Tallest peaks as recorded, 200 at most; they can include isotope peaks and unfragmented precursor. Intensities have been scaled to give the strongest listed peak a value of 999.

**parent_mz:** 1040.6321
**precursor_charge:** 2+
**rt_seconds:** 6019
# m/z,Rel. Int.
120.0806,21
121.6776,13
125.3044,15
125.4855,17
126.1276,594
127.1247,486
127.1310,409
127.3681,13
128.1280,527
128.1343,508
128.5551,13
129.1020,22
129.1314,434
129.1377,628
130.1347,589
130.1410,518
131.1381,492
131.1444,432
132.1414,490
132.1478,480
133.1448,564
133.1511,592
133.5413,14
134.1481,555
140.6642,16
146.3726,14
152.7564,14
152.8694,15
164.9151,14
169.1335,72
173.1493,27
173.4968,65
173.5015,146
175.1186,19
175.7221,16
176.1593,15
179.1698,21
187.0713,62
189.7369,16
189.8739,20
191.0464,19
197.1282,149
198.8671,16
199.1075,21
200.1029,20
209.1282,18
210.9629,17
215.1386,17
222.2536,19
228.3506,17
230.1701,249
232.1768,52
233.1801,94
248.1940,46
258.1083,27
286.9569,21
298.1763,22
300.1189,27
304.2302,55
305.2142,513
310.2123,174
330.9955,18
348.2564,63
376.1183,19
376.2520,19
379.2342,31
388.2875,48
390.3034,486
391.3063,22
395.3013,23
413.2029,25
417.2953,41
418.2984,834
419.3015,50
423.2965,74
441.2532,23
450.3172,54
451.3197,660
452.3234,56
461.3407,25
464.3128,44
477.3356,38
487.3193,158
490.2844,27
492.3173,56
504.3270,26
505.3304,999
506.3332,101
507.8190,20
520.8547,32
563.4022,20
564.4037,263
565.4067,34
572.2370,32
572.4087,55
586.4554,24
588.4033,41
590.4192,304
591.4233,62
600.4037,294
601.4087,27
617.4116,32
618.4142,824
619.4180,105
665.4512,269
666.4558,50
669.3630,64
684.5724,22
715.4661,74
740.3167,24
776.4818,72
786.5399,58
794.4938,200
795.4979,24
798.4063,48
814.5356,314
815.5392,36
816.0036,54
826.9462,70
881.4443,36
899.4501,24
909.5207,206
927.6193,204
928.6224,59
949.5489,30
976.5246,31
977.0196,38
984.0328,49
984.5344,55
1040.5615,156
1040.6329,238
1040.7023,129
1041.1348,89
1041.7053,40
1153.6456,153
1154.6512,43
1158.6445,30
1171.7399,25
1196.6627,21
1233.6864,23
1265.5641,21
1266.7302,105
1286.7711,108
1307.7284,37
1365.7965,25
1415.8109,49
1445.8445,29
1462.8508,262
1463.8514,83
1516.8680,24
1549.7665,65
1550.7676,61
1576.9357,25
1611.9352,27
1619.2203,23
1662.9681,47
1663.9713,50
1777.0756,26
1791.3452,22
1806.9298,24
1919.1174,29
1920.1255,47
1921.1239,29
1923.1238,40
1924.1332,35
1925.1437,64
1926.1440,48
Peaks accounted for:
451.3197: y1 +K(+304.21)
564.4037: y2 +L
665.4512: y3 +T
794.4938: y4 +E
909.5207: y5 +D
1153.6456: y7 +LM
1266.7302: y8 +I
1365.7965: y9 +V
1462.8508: y10 +P
1662.9681: y12 +SL
418.2984: b1 +(+304.21)-I
505.3304: b2 +S
618.4142: b3 +L
715.4661: b4 +P
814.5356: b5 +V
927.6193: b6 +I
1171.7399: b8 +LM
1286.7711: b9 +D
1415.8109: b10 +E
1516.8680: b11 +T
776.4818: y4-H2O
487.3193: b2-H2O
600.4037: b3-H2O
1611.9352: b12-H2O
390.3034: a1
477.3356: a2
590.4192: a3
786.5399: a5
1040.6329: precursor^2
169.1335: int(PV-CO)
197.1282: int(PV)
215.1386: int(TL)
298.1763: int(SLP)
310.2123: int(LPV)
376.1183: int(MDE)
423.2965: int(LPVI)
669.3630: int(PVILMD)
305.2142: cleaved tag
126.1276: tag reporter
127.1247: tag reporter
127.1310: tag reporter
128.1280: tag reporter
128.1343: tag reporter
129.1314: tag reporter
129.1377: tag reporter
130.1347: tag reporter
130.1410: tag reporter
131.1381: tag reporter
131.1444: tag reporter
132.1414: tag reporter
132.1478: tag reporter
133.1448: tag reporter
133.1511: tag reporter
134.1481: tag reporter
391.3063: a1 iso1
419.3015: b1 iso1
452.3234: y1 iso1
506.3332: b2 iso1
565.4067: y2 iso1
591.4233: a3 iso1
601.4087: b3-H2O iso1
619.4180: b3 iso1
666.4558: y3 iso1
795.4979: y4 iso1
815.5392: b5 iso1
928.6224: b6 iso1
1041.1348: precursor^2 iso1
1154.6512: y7 iso1
1463.8514: y10 iso1
1663.9713: y12 iso1
Possible identities: {"(+304.21)-ISLPVILMDETLK(+304.21)": "very high"}
Theoretical neutral mass: 2079.2510 Da | Error: -0.7 ppm | Share of listed intensity explained: 83% | Bond coverage: 11 of 12 | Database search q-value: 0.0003 | Observed mass: 2079.250 Da | Residues the ladder does not order: L7-M8

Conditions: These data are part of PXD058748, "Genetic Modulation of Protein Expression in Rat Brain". Sample species: Rattus norvegicus. Conditions of this sample: material: whole brain. Enzyme: trypsin. The fragmentation method was HCD, and the measurements were made on Orbitrap Fusion.